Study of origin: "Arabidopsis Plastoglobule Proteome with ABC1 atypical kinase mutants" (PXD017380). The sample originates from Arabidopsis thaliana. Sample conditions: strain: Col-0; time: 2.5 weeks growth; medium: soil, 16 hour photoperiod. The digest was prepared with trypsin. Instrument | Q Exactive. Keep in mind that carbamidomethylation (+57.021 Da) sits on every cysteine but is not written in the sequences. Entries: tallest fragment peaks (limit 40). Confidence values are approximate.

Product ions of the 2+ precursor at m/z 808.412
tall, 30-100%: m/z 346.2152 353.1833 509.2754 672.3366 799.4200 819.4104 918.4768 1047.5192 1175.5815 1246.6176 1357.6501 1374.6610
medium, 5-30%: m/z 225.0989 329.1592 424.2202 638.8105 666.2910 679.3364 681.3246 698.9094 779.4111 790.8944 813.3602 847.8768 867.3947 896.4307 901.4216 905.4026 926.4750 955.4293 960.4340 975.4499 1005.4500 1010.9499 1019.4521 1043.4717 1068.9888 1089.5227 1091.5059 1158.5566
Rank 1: QLQAQEVFYYAQK, almost certain
Mods: none; Elemental formula: C75H110N18O22; Theoretical neutral mass: 1614.8042 Da
Matched peaks: 509.2754 -> y4+; 672.3366 -> y5+; 819.4104 -> y6+; 918.4768 -> y7+; 1047.5192 -> y8+; 1175.5815 -> y9+; 1246.6176 -> y10+; 1158.5566 -> y9-NH3+; 1357.6501 -> y11-NH3+; 353.1833 -> b3-NH3+; 424.2202 -> b4-NH3+; 681.3246 -> b6-NH3+; 779.4111 -> b7-H2O+; 926.4750 -> b8-H2O+